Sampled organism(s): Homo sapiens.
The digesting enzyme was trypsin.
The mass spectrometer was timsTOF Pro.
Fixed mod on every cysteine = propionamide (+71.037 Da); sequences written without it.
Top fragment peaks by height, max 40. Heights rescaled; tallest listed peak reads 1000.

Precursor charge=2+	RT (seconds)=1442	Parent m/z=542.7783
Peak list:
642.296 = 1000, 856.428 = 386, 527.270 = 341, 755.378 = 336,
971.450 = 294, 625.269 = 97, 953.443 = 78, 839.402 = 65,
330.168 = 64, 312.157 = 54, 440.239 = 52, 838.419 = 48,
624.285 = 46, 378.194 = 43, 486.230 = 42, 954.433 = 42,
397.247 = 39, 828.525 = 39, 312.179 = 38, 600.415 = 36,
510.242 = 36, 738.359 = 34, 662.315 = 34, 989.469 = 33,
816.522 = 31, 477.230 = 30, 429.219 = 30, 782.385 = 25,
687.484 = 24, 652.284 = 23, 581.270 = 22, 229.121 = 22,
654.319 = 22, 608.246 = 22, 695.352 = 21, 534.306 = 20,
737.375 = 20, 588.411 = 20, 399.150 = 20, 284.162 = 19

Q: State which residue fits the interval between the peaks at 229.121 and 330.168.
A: With a residue mass of 101.048, threonine (T) matches the gap of 101.047.

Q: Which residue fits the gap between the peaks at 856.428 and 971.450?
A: Observed difference: 115.022. Matching residue: aspartate (D). Residue mass: 115.027.

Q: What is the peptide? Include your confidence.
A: LDTIDSQHR
Match confidence: 0.99

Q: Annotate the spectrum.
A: [(312.18, "y2 +HR"), (440.24, "y3 +Q"), (527.27, "y4 +S"), (642.30, "y5 +D"), (755.38, "y6 +I"), (378.19, "y6 2+"), (856.43, "y7 +T"), (971.45, "y8 +D"), (486.23, "y8 2+"), (229.12, "b2 +LD"), (330.17, "b3 +T"), (510.24, "y4-NH3"), (624.29, "y5-H2O"), (625.27, "y5-NH3"), (737.38, "y6-H2O"), (738.36, "y6-NH3"), (838.42, "y7-H2O"), (839.40, "y7-NH3"), (953.44, "y8-H2O"), (954.43, "y8-NH3"), (477.23, "y8-H2O 2+"), (312.16, "b3-H2O")]

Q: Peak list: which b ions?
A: b2 and b3.

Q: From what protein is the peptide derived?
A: Excitatory amino acid transporter 2 (SLC1A2, P43004), residues 501 to 509.

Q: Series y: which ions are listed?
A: y2, y3, y4, y5, y6, y7 and y8.

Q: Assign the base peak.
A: The peak at m/z 642.296 belongs to y5, i.e. the last 5 residues (DSQHR), charge 1+.